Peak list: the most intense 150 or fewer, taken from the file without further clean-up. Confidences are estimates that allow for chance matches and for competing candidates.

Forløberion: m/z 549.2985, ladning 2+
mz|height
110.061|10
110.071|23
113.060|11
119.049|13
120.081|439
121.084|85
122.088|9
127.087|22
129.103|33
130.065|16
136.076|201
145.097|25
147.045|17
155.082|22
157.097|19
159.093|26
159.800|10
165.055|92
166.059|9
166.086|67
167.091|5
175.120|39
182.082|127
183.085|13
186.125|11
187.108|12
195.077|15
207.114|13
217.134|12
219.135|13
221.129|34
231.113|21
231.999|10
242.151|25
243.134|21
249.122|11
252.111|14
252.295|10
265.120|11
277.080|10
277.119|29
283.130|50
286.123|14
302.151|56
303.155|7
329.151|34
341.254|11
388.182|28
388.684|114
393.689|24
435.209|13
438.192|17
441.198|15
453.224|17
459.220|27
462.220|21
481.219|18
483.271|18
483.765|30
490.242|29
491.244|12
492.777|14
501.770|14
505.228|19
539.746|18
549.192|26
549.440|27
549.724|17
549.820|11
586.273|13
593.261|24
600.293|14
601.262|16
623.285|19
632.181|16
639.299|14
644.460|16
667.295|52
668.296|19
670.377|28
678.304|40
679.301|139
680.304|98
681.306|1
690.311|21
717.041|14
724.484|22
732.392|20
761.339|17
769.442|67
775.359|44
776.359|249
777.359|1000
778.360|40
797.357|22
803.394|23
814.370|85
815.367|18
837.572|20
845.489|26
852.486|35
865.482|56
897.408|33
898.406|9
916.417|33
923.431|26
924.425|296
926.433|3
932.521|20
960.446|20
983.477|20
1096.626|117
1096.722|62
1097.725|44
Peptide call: KVIEEAVYF (highly likely, 90%)
Formula: C53H80N10O15; Precursor mass error: +1.8 ppm; Explained intensity: 18%; Bond coverage: 4 of 8; Taxon: Homo sapiens
Peak assignments: imm. F 120.081; imm. F isotope 121.084; imm. F 2nd isotope 122.088; imm. Y 136.076; y1 166.086; y1 isotope 167.091; y2 329.151; b3 341.254; b6 670.377; b7 769.442; b8 932.521

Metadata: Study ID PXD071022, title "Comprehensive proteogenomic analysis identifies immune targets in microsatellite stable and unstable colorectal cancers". The sample is from Homo sapiens. Sample details: material: primary tumor tissue (colon); clinical group: colorectal adenocarcinoma; extract: HLA class I peptides (W6/32 immunoprecipitation). Keep in mind that nobody digested this sample with a protease before measuring it. Acquisition was done on Orbitrap Ascend.